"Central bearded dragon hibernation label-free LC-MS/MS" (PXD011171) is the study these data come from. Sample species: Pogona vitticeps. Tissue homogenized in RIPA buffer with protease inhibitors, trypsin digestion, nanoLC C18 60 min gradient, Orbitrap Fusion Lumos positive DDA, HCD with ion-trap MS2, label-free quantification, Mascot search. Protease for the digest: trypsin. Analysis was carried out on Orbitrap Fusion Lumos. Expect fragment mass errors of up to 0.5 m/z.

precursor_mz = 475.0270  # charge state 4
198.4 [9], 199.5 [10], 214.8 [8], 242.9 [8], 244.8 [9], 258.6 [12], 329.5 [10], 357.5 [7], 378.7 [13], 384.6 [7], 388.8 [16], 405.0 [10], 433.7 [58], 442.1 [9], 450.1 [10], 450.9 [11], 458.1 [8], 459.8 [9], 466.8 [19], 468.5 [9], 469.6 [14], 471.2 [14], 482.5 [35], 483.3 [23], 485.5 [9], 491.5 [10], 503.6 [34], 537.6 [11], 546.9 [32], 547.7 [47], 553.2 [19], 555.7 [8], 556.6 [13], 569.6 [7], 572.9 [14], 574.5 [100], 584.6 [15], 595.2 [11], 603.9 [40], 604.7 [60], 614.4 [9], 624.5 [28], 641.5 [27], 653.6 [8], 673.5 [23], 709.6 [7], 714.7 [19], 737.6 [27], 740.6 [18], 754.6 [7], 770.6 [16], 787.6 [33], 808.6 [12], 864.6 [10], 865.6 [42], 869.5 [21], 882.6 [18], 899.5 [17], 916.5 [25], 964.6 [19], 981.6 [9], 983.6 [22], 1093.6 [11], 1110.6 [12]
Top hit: QISVRGLAGVENVADLKK
Probability correct: 99%
Modifications: none; Formula: C82H145N25O26; Calculated monoisotopic mass: 1896.0793 Da; Error: -0.2 ppm; Cleavages seen: 8 of 17; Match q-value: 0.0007; Source protein: Alpha-1,4 glucan phosphorylase (PYGM, A0A6J0UG01); Organism: Pogona vitticeps; Observed mass: 1896.079 Da
Ions assigned:
y5	574.5
y6	673.5
y7	787.6
y8	916.5
b4 2+	214.8
b6	641.5
b7	754.6
b9	882.6
b9 2+	442.1
b10	981.6
b10 2+	491.5
b11	1110.6
y8-NH3	899.5
b8-NH3	808.6
b9-H2O	864.6
b10-H2O 2+	482.5
b12-H2O 2+	603.9
b13-H2O 2+	653.6
b11-H2O 2+ or y16-H2O 3+	546.9